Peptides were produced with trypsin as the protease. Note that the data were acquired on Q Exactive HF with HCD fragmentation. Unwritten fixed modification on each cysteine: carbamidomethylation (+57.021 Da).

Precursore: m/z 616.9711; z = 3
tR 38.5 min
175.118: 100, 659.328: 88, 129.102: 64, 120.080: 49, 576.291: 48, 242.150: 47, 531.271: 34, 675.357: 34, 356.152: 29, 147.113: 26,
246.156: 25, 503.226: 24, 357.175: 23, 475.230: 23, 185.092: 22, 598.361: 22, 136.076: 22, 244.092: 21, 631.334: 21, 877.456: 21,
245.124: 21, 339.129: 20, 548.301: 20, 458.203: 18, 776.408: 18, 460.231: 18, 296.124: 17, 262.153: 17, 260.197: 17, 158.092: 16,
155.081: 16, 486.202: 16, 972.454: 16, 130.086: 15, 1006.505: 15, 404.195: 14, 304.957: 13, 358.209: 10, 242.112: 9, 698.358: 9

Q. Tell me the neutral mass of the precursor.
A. 1847.891 Da, i.e. (m/z − 1.00728) × 3.

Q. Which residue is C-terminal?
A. R, arginine.

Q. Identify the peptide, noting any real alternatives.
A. RMTAAQPSETTVGNMVR (99%)

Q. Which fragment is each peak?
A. 158.092 -> y1-NH3, 175.118 -> y1, 460.231 -> b4, 531.271 -> b5, 576.291 -> y5, 631.334 -> a6, 659.328 -> b6, 675.357 -> y6, 776.408 -> y7, 877.456 -> y8, 972.454 -> b9, 1006.505 -> y9

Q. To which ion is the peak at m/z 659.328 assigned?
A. m/z 659.328 is due to b6, that is, the first 6 residues (RMTAAQ), charge 1+.

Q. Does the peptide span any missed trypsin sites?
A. Yes, 1: after R1.

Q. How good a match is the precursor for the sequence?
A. Calculation gives m/z 616.9733, hence an error of -3.6 ppm.

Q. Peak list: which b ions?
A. b4, b5, b6 and b9.